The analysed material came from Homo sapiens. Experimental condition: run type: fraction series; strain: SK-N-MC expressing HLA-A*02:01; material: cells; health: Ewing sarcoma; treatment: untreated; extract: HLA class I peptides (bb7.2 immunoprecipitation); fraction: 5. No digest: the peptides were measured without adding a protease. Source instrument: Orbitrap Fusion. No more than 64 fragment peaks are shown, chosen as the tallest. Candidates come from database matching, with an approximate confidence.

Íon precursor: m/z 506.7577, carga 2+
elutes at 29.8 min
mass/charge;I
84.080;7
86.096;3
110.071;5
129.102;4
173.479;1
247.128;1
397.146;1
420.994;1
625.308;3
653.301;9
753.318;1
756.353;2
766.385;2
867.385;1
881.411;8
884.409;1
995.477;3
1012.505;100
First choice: KQDSGHLDL, 99%
Modifications: none
Matched intensity: 93%
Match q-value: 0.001
From protein: N(6)-adenosine-methyltransferase catalytic subunit METTL3 (METTL3, Q86U44)
Position in protein: 27-35
Taxon: Homo sapiens
Assigned peaks: [(247.128, "y2"), (756.353, "y7"), (884.409, "y8"), (653.301, "b6"), (766.385, "b7"), (881.411, "b8"), (867.385, "y8-NH3"), (625.308, "a6"), (1012.505, "prec"), (397.146, "int. DSGH"), (84.080, "imm(K-NH3)"), (86.096, "imm(L/I)"), (110.071, "imm(H)")]